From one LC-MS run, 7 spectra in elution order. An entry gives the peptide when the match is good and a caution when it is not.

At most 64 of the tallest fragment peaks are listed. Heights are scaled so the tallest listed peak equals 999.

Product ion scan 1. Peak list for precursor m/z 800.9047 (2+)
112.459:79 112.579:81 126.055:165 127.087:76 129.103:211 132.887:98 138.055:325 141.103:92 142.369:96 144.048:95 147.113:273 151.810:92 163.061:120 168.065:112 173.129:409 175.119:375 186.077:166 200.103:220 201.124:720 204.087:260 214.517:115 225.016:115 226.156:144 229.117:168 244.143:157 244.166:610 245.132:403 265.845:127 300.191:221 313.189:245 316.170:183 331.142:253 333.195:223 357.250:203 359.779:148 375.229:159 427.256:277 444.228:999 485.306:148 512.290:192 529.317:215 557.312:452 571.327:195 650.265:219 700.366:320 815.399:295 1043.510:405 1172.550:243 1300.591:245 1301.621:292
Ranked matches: {"SLVEQEVDENGRPK via the M+1 peak": "95%"}
Assignments: y1-H2O+ at 129.103 | y1+ at 147.113 | a2+ at 173.129 | b2+ at 201.124 | y2-H2O+ at 226.156 | y2+ at 244.166 | b3+ at 300.191 | y5+ at 571.327 | y6+ at 700.366 | y7+ at 815.399 | y9+ at 1043.510 | y11+ at 1300.591

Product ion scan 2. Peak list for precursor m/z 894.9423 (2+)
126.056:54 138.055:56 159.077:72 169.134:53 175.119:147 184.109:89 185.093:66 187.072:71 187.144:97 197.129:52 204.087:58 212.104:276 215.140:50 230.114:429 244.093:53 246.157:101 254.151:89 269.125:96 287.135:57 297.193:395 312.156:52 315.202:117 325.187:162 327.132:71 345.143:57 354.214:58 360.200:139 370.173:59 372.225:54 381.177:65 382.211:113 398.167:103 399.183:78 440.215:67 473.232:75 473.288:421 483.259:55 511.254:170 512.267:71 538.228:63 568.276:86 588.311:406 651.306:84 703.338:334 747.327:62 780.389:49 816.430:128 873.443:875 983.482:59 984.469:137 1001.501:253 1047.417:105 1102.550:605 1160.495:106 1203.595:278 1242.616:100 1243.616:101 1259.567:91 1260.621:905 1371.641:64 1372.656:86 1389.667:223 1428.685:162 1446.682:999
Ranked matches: {"AGTIGEGTTQGLDDLNAR": "99%"}
Assignments: int. GT at 159.077 | y1+ at 175.119 | int. GE at 187.072 | int. TI-CO at 187.144 | int. TI-H2O at 197.129 | b3-H2O+ at 212.104 | int. TI at 215.140 | b3+ at 230.114 | int. GEG at 244.093 | y2+ at 246.157 | int. TQG-H2O at 269.125 | int. TQG at 287.135 | b4-H2O+ at 325.187 | int. GEGT at 345.143 | y3+ at 360.200 | b5-H2O+ at 382.211 | y4+ at 473.288 | b6-H2O+ at 511.254 | b7-H2O+ at 568.276 | y5+ at 588.311 | y6+ at 703.338 | y15++ at 780.389 | y7+ at 816.430 | y8+ at 873.443 | y9-NH3+ at 984.469 | y9+ at 1001.501 | y10+ at 1102.550 | y11+ at 1203.595 | y12-H2O+ at 1242.616 | y12-H2O+ isotope at 1243.616 | y12+ at 1260.621 | y13-H2O+ at 1371.641 | y13-H2O+ isotope at 1372.656 | y13+ at 1389.667 | y14-H2O+ at 1428.685 | y14+ at 1446.682

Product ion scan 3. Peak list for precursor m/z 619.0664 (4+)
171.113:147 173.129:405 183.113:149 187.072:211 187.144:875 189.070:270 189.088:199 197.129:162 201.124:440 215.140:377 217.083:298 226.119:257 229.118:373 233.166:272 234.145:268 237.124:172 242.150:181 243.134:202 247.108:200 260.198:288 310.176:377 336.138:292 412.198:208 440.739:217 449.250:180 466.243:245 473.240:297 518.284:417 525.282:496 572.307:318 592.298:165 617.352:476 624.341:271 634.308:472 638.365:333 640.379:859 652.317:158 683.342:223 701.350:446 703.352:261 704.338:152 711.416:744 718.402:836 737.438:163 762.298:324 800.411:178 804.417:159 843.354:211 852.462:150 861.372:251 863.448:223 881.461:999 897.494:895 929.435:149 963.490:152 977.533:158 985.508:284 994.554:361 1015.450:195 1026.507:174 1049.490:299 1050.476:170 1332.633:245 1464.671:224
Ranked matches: {"LGAEVTAVEFLGHVGGMGIDGEVSK via the M+1 peak": "85%"}
Assignments: b2+ at 171.113 | y2+ at 234.145 | b3+ at 242.150 | b7-H2O+ at 624.341 | y6+ at 634.308 | y21+++ at 701.350 | y8+ at 804.417 | b9-H2O+ at 852.462 | b18++ at 863.448 | y11+ at 1049.490
Another precursor seems to contribute: MGFIETSHFVDAAGIWAGSHLVK [z=4] - b2+ at 189.070 | b3+ at 336.138 | y6+ at 640.379 | y7+ at 711.416 | y8+ at 897.494 | b9+ at 1050.476

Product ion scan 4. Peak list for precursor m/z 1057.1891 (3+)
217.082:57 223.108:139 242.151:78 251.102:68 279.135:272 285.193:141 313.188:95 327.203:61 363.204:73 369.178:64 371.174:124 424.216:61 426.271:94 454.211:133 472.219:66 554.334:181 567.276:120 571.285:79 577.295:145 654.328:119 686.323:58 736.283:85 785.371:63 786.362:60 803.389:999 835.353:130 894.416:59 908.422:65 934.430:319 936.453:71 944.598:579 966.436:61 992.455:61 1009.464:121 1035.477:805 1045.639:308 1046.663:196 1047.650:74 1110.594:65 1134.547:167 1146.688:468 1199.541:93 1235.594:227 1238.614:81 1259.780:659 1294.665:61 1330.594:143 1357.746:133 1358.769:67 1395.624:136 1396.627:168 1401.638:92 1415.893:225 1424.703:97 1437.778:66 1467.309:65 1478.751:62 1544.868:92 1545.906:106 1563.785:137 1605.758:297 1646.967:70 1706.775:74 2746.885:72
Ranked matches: {"VGGVIQPTSTTSFWTPLC[Carbamidomethyl]TVTMPETEATR via the M+2 peak": "90%"}
Assignments: a4+ at 285.193 | b4+ at 313.188 | int. GGVI at 327.203 | int. PLC[Carbamidomethyl] at 371.174 | b5+ at 426.271 | int. TPLC[Carbamidomethyl] at 472.219 | b6+ at 554.334 | y5+ at 577.295 | y7-H2O+ at 785.371 | y7-NH3+ at 786.362 | y7+ at 803.389 | y8+ at 934.430 | y9+ at 1035.477 | y10+ at 1134.547 | y11+ at 1235.594 | y12+ at 1395.624 | y12+ isotope at 1396.627 | y14+ at 1605.758

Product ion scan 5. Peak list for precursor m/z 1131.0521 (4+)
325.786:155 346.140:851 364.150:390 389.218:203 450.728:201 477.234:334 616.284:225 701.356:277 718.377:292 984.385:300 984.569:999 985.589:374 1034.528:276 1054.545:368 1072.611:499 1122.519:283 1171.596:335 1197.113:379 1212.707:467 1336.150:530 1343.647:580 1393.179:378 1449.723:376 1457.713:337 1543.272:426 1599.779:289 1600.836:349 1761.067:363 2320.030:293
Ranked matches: {"DTFLQLGC[Carbamidomethyl]GNSELATQLYDNGFHC[Carbamidomethyl]IHSIDVEPSVIATQIR via the M+2 peak": "55%"}
Assignments: b3-H2O+ at 346.140 | b3+ at 364.150 | int. FLQ at 389.218 | b4+ at 477.234 | b6-NH3+ at 701.356 | b6+ at 718.377 | y21++ at 1197.113 | y23++ at 1336.150

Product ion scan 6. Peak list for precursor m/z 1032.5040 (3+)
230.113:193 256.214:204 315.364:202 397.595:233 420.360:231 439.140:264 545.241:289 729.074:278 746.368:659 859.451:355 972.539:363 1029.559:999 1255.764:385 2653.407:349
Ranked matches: {"ASFDAAAASASSEMLDDQALIGLLADVAGDAK via the M+1 peak": "60%"}
Assignments: int. AAS at 230.113 | b6-H2O+ at 545.241 | y8+ at 746.368 | y9+ at 859.451 | y10+ at 972.539 | y11+ at 1029.559

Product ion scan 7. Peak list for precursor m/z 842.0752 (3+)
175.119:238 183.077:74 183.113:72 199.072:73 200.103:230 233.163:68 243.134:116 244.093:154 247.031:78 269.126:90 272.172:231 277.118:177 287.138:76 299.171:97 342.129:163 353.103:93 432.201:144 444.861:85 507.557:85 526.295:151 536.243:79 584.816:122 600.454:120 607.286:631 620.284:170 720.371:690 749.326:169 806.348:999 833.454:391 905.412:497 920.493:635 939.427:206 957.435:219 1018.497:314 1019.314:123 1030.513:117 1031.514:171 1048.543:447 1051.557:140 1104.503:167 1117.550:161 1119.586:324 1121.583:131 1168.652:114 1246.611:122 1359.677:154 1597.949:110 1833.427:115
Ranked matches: {"ENMKPDELFEATAQSILSCLER": "90%"}
Assignments: y1+ at 175.119 | int. AQ at 200.103 | int. EL at 243.134 | b2+ at 244.093 | int. FE at 277.118 | y2-NH3+ at 287.138 | int. PDE at 342.129 | y5+ at 607.286 | y6+ at 720.371 | y7+ at 833.454 | y8+ at 920.493 | b8-H2O+ at 939.427 | b8+ at 957.435 | y9-NH3+ at 1031.514 | y9+ at 1048.543 | b9+ at 1104.503 | y10+ at 1119.586

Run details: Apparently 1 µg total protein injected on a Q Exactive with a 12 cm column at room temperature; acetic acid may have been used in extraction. The protease here was trypsin. Precursors were fragmented using HCD.